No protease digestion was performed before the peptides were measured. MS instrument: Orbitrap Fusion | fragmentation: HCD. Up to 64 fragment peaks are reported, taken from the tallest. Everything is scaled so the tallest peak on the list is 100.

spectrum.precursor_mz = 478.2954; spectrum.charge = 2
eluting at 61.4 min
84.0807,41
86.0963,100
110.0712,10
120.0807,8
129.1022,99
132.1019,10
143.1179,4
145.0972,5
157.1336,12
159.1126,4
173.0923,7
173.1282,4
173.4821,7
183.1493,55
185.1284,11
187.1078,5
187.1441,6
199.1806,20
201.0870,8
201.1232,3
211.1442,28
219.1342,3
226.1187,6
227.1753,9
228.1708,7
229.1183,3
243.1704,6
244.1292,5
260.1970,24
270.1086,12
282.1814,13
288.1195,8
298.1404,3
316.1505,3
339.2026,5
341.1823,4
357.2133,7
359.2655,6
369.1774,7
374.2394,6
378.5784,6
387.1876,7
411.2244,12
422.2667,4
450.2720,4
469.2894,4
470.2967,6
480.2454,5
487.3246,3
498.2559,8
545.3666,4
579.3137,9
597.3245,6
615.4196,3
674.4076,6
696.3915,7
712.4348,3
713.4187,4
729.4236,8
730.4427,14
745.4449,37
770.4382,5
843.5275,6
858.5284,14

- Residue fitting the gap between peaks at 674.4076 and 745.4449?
  Gap: 71.0373 | Match: alanine (A) | Residue mass: 71.0371

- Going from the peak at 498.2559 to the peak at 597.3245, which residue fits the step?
  Spacing 99.0686 -> valine (V), residue mass 99.0684.

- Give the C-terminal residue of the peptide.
  Leucine or isoleucine (L/I).

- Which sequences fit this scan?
  PLAESVVKL
Confidence: 0.99

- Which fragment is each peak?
  132.1019,y1
260.1970,y2
359.2655,y3
545.3666,y5
674.4076,y6
745.4449,y7
858.5284,y8
211.1442,b2
282.1814,b3
411.2244,b4
498.2559,b5
597.3245,b6
696.3915,b7
243.1704,y2-NH3
480.2454,b5-H2O
579.3137,b6-H2O
183.1493,a2
469.2894,prec-H2O++
157.1336,internal LA-CO
159.1126,internal SV-CO
173.0923,internal AE-CO
185.1284,internal LA
187.1078,internal SV
201.0870,internal AE
228.1708,internal VK
270.1086,internal AES-H2O
288.1195,internal AES
298.1404,internal ESV-H2O
316.1505,internal ESV
387.1876,internal AESV
84.0807,imm K-NH3
86.0963,imm L/I